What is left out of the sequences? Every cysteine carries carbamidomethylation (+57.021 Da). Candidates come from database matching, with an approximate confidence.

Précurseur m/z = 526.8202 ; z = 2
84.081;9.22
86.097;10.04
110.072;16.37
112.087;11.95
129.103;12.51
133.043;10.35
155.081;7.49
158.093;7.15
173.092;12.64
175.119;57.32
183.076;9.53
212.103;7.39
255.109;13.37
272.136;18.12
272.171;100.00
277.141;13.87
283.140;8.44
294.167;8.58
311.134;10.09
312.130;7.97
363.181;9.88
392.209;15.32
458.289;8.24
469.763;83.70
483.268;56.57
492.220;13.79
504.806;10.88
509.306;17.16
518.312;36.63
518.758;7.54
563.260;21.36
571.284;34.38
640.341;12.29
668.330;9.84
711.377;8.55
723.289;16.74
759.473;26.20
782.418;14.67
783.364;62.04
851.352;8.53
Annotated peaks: 175.119 is y(1) | 759.473 is y(7) | 458.289 is y(8)++ | 294.167 is b(2) | 158.093 is y(1)-NH3 | 277.141 is b(2)-NH3 | 518.312 is prec-NH3++ | 86.097 is imm L/I | 110.072 is imm H | 112.087 is imm R-NH3
Possible peptides:
  HRGILVTTR [good]
Mods: none
Formula: C45H81N17O12
Calculated mass: 1051.6251 Da
Explained intensity: 24%
Bond coverage: 3 of 8
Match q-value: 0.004
Protein: ATP binding protein (FRAAL1291, Q0RR70)
Species: Frankia alni
Measured neutral mass: 1051.626 Da
Order not fixed by the main ion series: G3-T8

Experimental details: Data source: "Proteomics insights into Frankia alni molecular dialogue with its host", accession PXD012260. Source species: Frankia alni ACN14a. Sample conditions: strain: ACN14a. The digesting enzyme was trypsin. Note that the instrument was Q Exactive.